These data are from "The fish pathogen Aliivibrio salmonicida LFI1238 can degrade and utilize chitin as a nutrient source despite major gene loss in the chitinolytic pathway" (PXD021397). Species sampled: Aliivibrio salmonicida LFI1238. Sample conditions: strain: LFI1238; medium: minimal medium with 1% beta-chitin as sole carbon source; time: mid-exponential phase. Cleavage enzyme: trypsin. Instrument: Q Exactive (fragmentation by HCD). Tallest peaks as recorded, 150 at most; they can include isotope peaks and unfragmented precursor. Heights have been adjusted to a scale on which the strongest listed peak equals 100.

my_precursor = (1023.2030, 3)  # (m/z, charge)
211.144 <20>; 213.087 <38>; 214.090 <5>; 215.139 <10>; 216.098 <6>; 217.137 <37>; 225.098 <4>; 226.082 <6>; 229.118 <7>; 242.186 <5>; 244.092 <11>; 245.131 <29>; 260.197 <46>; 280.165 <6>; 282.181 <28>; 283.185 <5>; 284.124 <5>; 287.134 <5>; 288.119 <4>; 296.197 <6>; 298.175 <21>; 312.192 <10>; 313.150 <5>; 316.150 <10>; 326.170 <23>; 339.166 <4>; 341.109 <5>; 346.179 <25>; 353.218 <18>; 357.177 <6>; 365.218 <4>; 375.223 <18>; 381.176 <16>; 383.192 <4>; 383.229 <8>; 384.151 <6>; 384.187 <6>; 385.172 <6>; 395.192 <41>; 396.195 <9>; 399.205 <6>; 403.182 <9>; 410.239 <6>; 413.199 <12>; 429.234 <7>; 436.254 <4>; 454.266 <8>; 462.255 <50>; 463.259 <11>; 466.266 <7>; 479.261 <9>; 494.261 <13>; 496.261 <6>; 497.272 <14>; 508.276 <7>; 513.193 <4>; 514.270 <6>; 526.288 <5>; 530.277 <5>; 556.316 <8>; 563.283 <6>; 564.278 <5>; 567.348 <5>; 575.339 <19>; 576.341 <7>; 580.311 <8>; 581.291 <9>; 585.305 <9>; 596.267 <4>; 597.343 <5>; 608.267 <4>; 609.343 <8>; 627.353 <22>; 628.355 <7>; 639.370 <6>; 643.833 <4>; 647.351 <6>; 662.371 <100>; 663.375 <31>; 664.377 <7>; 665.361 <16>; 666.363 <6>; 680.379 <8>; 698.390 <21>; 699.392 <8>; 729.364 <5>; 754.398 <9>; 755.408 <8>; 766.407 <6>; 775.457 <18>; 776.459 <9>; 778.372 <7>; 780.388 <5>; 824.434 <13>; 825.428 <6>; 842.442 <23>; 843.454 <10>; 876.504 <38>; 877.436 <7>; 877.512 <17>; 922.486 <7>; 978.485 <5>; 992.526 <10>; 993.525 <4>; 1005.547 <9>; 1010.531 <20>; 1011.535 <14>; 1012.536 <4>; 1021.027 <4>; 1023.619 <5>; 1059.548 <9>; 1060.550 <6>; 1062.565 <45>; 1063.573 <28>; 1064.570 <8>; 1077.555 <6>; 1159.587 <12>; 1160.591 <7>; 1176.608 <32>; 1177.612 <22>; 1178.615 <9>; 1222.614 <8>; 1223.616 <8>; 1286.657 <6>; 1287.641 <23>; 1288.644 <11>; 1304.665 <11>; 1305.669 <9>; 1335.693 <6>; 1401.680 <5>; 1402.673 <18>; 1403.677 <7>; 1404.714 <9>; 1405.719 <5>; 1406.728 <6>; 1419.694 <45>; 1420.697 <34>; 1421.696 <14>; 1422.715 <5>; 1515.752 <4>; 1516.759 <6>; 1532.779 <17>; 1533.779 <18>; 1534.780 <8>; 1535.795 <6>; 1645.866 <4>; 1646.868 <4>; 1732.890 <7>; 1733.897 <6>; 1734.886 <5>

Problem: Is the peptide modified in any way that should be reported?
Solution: No modification to report.

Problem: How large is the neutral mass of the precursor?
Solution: Subtract 1.00728 from the m/z and multiply the result by 3: 3066.587 Da.

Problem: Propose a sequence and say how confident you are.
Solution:
1) MITPLAAGSPAPDISLLDQNGETISLSDLK, probability 0.99

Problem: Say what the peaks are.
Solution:
ion	m/z
PL internal	211.14
PD internal	213.09
PD internal 13C	214.09
IT internal	215.14
AGS internal	216.10
a2	217.14
DI internal	229.12
y2-H2O	242.19
DQ internal	244.09
b2	245.13
y2	260.20
PLA internal	282.18
PLA internal 13C	283.19
APD internal	284.12
AAGS internal	287.13
GET internal	288.12
ITP internal	312.19
AGSP internal	313.15
DIS internal	316.15
PDI internal	326.17
b3	346.18
PLAA internal	353.22
LDQ internal	357.18
y3	375.22
PAPD internal	381.18
TPLA internal	383.23
SLSD internal	403.18
PLAAG internal	410.24
PDIS internal	413.20
DISL internal	429.23
y4	462.26
y4 13C	463.26
PAPDI internal	494.26
PLAAGS internal	497.27
PDISL internal	526.29
b5	556.32
y5	575.34
y5 13C	576.34
PAPDIS internal	581.29
b6-H2O	609.34
b6	627.35
b6 13C	628.36
PDISLL internal	639.37
y12-H2O++	643.83
y6	662.37
y6 13C	663.38
y6 13C2	664.38
b7-H2O	680.38
b7	698.39
b7 13C	699.39
y7	775.46
y7 13C	776.46
b9-H2O	824.43
b9	842.44
y8	876.50
y8 13C	877.51
b11-H2O	992.53
b11-H2O 13C	993.53
y9	1005.55
b11	1010.53
b11 13C	1011.54
b11 13C2	1012.54
y19-NH3++	1021.03
y10	1062.57
y10 13C	1063.57
y10 13C2	1064.57
y11-NH3	1159.59
y11-NH3 13C	1160.59
y11	1176.61
y11 13C	1177.61
y11 13C2	1178.62
b13	1222.61
b13 13C	1223.62
y12-H2O	1286.66
y12-NH3	1287.64
y12-NH3 13C	1288.64
y12	1304.67
y12 13C	1305.67
b14	1335.69
y13-H2O	1401.68
y13-NH3	1402.67
y13-NH3 13C	1403.68
b15-H2O	1404.71
b15-H2O 13C	1405.72
b15-H2O 13C2	1406.73
y13	1419.69
y13 13C	1420.70
y13 13C2	1421.70
y14-NH3	1515.75
y14-NH3 13C	1516.76
y14	1532.78
y14 13C	1533.78
y14 13C2	1534.78
y14 13C3	1535.80
y15	1645.87
y15 13C	1646.87
y16	1732.89
y16 13C	1733.90
y16 13C2	1734.89

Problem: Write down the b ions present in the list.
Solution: b2, b3, b5, b6, b7, b9, b11, b13 and b14.

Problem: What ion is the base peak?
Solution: Peak at m/z 662.371, assigned y6: the last 6 residues (SLSDLK), charge 1+.

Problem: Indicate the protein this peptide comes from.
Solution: thioredoxin-dependent peroxiredoxin (bcp, B6EJT4), residues 1 to 30.

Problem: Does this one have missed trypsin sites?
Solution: No missed cleavages.